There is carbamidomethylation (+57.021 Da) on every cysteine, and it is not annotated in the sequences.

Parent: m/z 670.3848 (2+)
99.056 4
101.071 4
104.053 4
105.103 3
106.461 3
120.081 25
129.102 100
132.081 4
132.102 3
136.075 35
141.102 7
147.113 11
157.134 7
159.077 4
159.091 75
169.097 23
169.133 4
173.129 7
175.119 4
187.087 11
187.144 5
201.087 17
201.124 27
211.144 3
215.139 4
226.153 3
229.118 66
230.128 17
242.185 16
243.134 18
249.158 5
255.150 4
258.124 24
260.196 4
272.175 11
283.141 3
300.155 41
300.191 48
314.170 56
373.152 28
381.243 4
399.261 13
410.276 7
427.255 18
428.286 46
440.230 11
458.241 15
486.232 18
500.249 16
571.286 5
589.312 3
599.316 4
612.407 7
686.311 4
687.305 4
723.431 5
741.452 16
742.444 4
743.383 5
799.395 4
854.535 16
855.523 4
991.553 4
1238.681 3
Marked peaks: y1 (132.102), y3 (300.191), y4 (428.286), y6 (612.407), y7 (741.452), y8 (854.535), b2 (229.118), b3 (300.155), b4 (486.232), b5 (599.316), b7 (799.395), y4-H2O (410.276), a2 (201.124), a4 (458.241), int IEA (314.170), int DAW (373.152), int IEAI (427.255), int AWIE (500.249), immonium W (159.091), y7 isotope (742.444)
ID: IDAWIEAIKPAL
Confidence: 50%
Next best: IDAWLEAIKPAL [50%]
Leucine and isoleucine cannot be told apart here.
Neutral mass: 1338.755 Da

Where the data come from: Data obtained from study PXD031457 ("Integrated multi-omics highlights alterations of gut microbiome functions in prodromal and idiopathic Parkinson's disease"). Protease used: trypsin. Instrument: Q Exactive HF.